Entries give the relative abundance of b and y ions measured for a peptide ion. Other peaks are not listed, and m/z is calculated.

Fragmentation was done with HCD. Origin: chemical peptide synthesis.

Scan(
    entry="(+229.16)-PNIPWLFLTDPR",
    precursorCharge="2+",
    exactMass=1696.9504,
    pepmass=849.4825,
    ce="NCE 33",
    peaks=[(175.119, 5.0, "y1"), (272.172, 100.0, "y2"), (441.266, 6.0, "b2"), (554.350, 18.0, "b3"), (837.482, 3.0, "b5"), (950.566, 4.0, "b6"), (1097.635, 3.0, "b7"), (1144.615, 4.0, "y9"), (1210.719, 1.0, "b8"), (1426.793, 17.0, "b10")]
)

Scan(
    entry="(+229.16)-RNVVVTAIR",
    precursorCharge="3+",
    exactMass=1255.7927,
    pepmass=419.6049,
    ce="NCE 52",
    peaks=[(175.119, 100.0, "y1"), (193.639, 61.0, "b1++"), (250.661, 67.0, "b2++"), (288.203, 9.0, "y2"), (300.195, 35.0, "b3++"), (349.729, 27.0, "b4++"), (359.240, 10.0, "y3"), (386.271, 12.0, "b1"), (399.263, 7.0, "b5++"), (460.288, 15.0, "y4"), (500.314, 8.0, "b2"), (559.356, 9.0, "y5"), (599.383, 8.0, "b3"), (658.425, 3.0, "y6"), (698.451, 7.0, "b4"), (797.519, 1.0, "b5")]
)

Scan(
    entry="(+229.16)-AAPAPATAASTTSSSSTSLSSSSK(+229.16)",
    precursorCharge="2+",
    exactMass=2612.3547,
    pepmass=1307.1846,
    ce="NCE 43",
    peaks=[(301.207, 100.0, "b1"), (372.244, 99.0, "b2"), (376.276, 24.0, "y1"), (463.308, 17.0, "y2"), (469.297, 24.0, "b3"), (540.334, 48.0, "b4"), (550.340, 19.0, "y3"), (637.387, 24.0, "b5"), (708.424, 8.0, "b6"), (724.404, 31.0, "y5"), (809.472, 8.0, "b7"), (837.488, 9.0, "y6"), (880.509, 6.0, "b8"), (924.520, 12.0, "y7"), (951.546, 6.0, "b9"), (1025.568, 9.0, "y8"), (1112.600, 7.0, "y9"), (1199.632, 7.0, "y10"), (1286.664, 4.0, "y11")]
)

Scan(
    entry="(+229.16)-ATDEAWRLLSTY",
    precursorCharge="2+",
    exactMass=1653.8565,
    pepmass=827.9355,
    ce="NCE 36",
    peaks=[(182.081, 9.0, "y1"), (283.129, 14.0, "y2"), (301.207, 30.0, "b1"), (370.161, 3.0, "y3"), (402.255, 13.0, "b2"), (517.282, 82.0, "b3"), (530.275, 33.0, "b7++"), (586.817, 10.0, "b8++"), (596.329, 2.0, "y5"), (643.359, 11.0, "b9++"), (646.325, 43.0, "b4"), (686.875, 9.0, "b10++"), (717.362, 100.0, "b5"), (737.399, 12.0, "b11++"), (752.430, 9.0, "y6"), (903.441, 25.0, "b6"), (938.509, 8.0, "y7"), (1009.547, 25.0, "y8"), (1059.542, 2.0, "b7"), (1138.589, 59.0, "y9"), (1253.616, 11.0, "y10"), (1354.664, 20.0, "y11")]
)

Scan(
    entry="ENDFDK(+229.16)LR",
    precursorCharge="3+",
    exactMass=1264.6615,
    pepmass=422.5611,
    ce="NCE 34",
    peaks=[(175.119, 33.0, "y1"), (288.203, 21.0, "y2"), (323.234, 55.0, "y3++"), (380.748, 100.0, "y4++"), (454.282, 52.0, "y5++"), (511.795, 50.0, "y6++"), (568.817, 15.0, "y7++")]
)

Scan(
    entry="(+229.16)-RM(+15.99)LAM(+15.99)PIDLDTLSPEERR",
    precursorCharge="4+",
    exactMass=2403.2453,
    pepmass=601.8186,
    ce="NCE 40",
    peaks=[(166.114, 41.4, "y2++"), (175.119, 62.6, "y1"), (193.639, 12.1, "b1++"), (230.635, 27.3, "y3++"), (267.157, 3.0, "b2++"), (323.699, 2.0, "b3++"), (331.220, 17.2, "y2"), (343.683, 38.4, "y5++"), (359.218, 7.1, "b4++"), (386.271, 5.1, "b1"), (387.199, 26.3, "y6++"), (432.735, 9.1, "b5++"), (443.741, 9.1, "y7++"), (494.265, 100.0, "y8++"), (514.270, 2.0, "y13+++"), (537.804, 4.0, "b7++"), (551.778, 12.1, "y9++"), (589.305, 4.0, "y4"), (595.317, 20.2, "b8++"), (608.320, 51.5, "y10++"), (646.391, 14.1, "b3"), (651.859, 4.0, "b9++"), (665.833, 30.3, "y11++"), (686.358, 31.3, "y5"), (709.373, 11.1, "b10++"), (717.428, 2.0, "b4"), (722.376, 14.1, "y12++"), (759.897, 2.0, "b11++"), (770.902, 28.3, "y13++"), (773.390, 18.2, "y6"), (886.474, 4.0, "y7"), (987.522, 4.0, "y8"), (1102.549, 3.0, "y9")]
)

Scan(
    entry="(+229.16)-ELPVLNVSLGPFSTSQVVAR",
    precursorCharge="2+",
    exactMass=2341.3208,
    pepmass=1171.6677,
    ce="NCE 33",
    peaks=[(175.119, 10.9, "y1"), (246.156, 4.3, "y2"), (345.224, 4.3, "y3"), (359.213, 71.7, "b1"), (472.297, 100.0, "b2"), (569.350, 10.9, "b3"), (572.352, 2.2, "y5"), (659.383, 4.3, "y6"), (668.418, 32.6, "b4"), (760.431, 4.3, "y7"), (781.502, 23.9, "b5"), (847.463, 2.2, "y8"), (895.545, 21.7, "b6"), (936.023, 2.2, "y18++"), (992.565, 2.2, "y19++"), (994.613, 17.4, "b7"), (1081.646, 8.7, "b8"), (1091.584, 13.0, "y10"), (1148.606, 32.6, "y11"), (1194.729, 8.7, "b9"), (1251.751, 6.5, "b10"), (1261.690, 10.9, "y12"), (1348.722, 26.1, "y13"), (1447.790, 6.5, "y14"), (1561.833, 13.0, "y15"), (1674.917, 6.5, "y16"), (1871.039, 10.9, "y18")]
)